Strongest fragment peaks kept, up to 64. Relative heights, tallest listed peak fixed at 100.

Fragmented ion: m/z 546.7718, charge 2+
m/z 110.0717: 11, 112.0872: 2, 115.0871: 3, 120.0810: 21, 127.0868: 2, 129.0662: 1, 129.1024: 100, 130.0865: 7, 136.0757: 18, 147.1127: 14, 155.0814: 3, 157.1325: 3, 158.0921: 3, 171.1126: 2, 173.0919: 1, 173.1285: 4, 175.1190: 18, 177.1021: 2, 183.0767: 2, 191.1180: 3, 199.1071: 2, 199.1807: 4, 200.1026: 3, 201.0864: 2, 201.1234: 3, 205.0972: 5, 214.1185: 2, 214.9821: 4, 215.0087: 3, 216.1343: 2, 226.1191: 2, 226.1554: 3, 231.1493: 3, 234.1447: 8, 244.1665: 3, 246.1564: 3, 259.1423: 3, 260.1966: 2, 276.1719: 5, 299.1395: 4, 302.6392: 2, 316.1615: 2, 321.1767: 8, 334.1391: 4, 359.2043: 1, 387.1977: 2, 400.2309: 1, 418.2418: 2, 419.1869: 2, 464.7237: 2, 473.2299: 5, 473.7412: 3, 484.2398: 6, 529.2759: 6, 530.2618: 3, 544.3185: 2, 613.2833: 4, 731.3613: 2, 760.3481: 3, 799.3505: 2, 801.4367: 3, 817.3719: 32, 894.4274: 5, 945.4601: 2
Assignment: FKGFEYSSK
Confidence: very strong
Modified residues: none
Theoretical neutral mass: 1091.5288 Da
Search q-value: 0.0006
Stretches of unproven order: none
Peak identities:
147.1127  y1
234.1447  y2
321.1767  y3
484.2398  y4
613.2833  y5
760.3481  y6
817.3719  y7
945.4601  y8
276.1719  b2
129.1024  y1-H2O
130.0865  y1-NH3
216.1343  y2-H2O
464.7237  y8-NH3^2
259.1423  b2-NH3
316.1615  b3-NH3
334.1391  internal GFE
120.0810  imm. F
136.0757  imm. Y

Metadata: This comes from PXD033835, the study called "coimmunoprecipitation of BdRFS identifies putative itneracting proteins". Sample: Brachypodium distachyon. Sample details: material: leaf; health: healthy; extract: co-immunoprecipitation eluate, in-gel trypsin digest. The digesting enzyme was trypsin. Run on Q Exactive HF, fragmented with HCD.